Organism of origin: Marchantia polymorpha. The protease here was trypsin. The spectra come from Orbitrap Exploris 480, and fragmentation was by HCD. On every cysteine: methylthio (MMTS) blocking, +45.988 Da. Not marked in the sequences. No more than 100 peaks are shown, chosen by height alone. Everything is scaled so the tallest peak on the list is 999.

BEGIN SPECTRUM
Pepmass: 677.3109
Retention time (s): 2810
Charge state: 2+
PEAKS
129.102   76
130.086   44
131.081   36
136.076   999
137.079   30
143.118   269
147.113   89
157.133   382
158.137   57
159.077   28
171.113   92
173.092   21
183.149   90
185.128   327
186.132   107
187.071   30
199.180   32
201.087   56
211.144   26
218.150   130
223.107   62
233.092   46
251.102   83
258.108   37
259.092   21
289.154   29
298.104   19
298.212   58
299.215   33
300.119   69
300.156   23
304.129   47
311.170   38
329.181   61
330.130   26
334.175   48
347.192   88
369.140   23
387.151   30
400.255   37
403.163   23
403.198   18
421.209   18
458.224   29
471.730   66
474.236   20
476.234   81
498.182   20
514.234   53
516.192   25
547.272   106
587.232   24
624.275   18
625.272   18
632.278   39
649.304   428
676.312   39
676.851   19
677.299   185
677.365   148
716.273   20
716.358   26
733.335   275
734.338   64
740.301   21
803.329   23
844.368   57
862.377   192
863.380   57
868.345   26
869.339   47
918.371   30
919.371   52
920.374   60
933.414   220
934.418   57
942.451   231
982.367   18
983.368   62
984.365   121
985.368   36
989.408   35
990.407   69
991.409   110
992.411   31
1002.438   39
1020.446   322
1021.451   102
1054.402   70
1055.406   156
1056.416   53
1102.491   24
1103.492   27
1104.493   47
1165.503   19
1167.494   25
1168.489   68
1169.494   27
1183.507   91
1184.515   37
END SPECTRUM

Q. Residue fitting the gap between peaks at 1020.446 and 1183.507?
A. Delta = 163.061; match: tyrosine (Y) (residue mass 163.063).

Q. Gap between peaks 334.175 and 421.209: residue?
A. Gap 87.034: serine (S), residue mass 87.032.

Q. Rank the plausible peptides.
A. GLYSAEGEAEEAK
Estimated confidence: 99%
Not ruled out: none in contention

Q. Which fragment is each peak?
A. immonium Y (136.076) | y10 (1020.446) | y7 (733.335) | a2 (143.118) | y9 (933.414) | y8 (862.377) | y2 (218.150) | y5 (547.272) | y10 isotope (1021.451) | b2 (171.113) | y11 (1183.507) | y1 (147.113) | y3 (347.192) | internal-YS (251.102) | y4 (476.234) | y1-H2O (129.102) | y7 isotope (734.338) | internal-YS-CO (223.107) | y3-H2O (329.181) | y8 isotope (863.380) | y8-H2O (844.368) | y9 isotope (934.418) | internal-AE (201.087) | b3 (334.175) | internal-YS-H2O (233.092) | y1-NH3 (130.086) | y10-H2O (1002.438) | internal-AEG (258.108) | y11 isotope (1184.515) | internal-SA-CO (131.081) | immonium Y isotope (137.079) | internal-EG (187.071) | internal-AEGE (387.151) | y4-H2O (458.224) | internal-SA (159.077) | internal-EAE (330.130) | internal-EE (259.092) | internal-AE-CO (173.092) | b5-H2O (474.236) | y11-H2O (1165.503) | b4-H2O (403.198) | b4 (421.209)

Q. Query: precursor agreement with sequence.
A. Calculation gives m/z 677.3121, hence an error of -1.7 ppm.

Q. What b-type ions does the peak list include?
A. b2, b3 and b4.

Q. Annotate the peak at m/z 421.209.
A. At m/z 421.209: b4, corresponding to the first 4 residues (GLYS), charge 1+.